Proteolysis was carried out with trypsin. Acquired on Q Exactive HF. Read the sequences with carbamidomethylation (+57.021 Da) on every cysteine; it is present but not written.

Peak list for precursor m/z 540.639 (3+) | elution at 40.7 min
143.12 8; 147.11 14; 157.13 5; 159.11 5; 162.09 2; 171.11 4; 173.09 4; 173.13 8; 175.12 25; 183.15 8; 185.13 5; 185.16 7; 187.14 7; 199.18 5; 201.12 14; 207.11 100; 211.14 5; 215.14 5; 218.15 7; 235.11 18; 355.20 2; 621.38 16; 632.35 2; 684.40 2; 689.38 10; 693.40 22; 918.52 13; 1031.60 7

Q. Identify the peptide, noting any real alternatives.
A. SFGSPIITKDGVTVAK (confident)

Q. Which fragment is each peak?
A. 143.12 internal VA-CO | 147.11 y1 | 159.11 y3^2+ | 171.11 internal VA | 183.15 internal PI-CO | 187.14 internal IT-CO | 201.12 y2-NH3 | 207.11 a2 | 211.14 internal PI | 215.14 internal IT | 218.15 y2 | 235.11 b2 | 355.20 internal GSPI | 621.38 y12^2+ | 684.40 y14-H2O^2+ | 689.38 y7 | 693.40 y14^2+ | 918.52 y9 | 1031.60 y10

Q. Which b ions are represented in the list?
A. b2.

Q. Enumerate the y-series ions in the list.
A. y1, y2, y3, y7, y9, y10, y12 and y14.